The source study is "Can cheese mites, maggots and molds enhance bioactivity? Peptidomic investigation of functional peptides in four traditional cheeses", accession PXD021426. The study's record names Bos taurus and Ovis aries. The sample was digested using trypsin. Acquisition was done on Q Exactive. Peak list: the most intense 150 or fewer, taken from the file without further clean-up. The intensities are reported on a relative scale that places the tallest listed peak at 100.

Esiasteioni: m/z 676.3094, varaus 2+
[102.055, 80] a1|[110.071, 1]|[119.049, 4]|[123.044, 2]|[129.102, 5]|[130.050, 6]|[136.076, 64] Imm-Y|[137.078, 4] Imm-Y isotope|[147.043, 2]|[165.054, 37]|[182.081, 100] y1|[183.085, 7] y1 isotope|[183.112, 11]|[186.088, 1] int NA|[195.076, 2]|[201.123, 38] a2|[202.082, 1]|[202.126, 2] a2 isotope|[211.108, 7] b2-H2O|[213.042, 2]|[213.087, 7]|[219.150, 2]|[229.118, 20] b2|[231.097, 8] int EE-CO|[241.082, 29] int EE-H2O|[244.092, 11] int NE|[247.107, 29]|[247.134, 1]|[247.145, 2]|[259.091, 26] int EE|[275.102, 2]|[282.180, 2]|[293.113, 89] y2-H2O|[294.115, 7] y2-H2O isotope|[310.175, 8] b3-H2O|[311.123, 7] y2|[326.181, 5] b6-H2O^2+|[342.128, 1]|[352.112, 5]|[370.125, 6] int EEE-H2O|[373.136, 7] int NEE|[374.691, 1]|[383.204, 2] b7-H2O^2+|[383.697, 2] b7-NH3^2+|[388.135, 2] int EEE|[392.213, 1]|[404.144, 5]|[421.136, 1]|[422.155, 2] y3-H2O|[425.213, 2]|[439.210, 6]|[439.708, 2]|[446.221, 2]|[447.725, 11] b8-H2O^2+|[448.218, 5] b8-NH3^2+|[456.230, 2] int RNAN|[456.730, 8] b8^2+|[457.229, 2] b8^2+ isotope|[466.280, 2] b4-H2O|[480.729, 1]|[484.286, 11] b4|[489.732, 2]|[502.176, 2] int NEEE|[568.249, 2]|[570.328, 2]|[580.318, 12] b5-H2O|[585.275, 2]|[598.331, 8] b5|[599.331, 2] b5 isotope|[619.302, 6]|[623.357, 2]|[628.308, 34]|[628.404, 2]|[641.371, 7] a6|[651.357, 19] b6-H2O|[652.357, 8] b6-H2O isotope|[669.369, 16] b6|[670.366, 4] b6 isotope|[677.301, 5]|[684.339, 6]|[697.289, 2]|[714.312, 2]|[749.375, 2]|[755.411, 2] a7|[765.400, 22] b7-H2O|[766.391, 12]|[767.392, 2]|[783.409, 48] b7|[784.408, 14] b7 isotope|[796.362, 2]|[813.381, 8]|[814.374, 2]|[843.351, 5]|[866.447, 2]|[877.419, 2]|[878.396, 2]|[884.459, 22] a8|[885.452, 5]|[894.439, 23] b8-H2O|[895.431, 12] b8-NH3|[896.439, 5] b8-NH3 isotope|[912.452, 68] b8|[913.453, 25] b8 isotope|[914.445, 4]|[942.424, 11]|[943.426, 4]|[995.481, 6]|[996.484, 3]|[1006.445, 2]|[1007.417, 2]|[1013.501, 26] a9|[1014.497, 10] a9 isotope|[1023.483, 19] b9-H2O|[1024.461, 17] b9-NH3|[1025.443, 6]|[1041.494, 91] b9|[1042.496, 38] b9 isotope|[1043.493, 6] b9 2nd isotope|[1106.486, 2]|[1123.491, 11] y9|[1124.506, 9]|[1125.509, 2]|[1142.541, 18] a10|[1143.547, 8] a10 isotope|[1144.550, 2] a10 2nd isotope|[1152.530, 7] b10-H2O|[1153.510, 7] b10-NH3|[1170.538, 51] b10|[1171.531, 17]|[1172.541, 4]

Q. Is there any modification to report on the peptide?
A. Modifications to report: none.

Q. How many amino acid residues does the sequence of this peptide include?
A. It contains 11 residues.

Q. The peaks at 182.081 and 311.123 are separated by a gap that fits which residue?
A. Observed difference: 129.042. Matching residue: glutamate (E). Residue mass: 129.043.

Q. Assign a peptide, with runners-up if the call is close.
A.
- EVVRNANEEEY	confident, 99%

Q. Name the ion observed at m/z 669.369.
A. m/z 669.369 is identified as b6, representing the first 6 residues (EVVRNA), charge 1+.

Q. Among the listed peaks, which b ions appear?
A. b2, b4, b5, b6, b7, b8, b9 and b10.